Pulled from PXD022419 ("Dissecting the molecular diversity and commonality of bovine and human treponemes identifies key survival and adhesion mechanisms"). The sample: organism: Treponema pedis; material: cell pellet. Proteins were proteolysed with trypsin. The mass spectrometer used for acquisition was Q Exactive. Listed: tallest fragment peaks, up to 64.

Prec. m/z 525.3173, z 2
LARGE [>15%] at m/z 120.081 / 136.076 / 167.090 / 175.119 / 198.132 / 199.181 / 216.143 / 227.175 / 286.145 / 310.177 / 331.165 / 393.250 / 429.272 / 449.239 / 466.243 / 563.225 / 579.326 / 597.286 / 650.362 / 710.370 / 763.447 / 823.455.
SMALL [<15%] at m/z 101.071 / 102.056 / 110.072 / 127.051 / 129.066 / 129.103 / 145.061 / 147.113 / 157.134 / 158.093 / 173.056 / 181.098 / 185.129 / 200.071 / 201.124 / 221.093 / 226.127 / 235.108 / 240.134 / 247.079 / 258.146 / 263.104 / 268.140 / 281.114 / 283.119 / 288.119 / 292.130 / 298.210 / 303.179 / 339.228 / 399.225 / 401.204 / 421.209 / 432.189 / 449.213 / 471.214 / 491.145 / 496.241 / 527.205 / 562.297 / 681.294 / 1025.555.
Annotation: 102.056 = imm. E; 129.103 = y1-H2O+; 136.076 = imm. Y; 147.113 = y1+; 199.181 = a2+; 227.175 = b2+; 288.119 = internal-TGE; 310.177 = y2+; 401.204 = internal-ITGE; 421.209 = y3-H2O+; 496.241 = y4+; 597.286 = y5+; 710.370 = y6+; 823.455 = y7+
Candidates: {"LLIITGEYK": "99%"}
Mass error: +3.0 ppm
Share of listed intensity explained: 23%
Bonds covered: 6 of 8
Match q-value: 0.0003
Observed mass: 1048.620 Da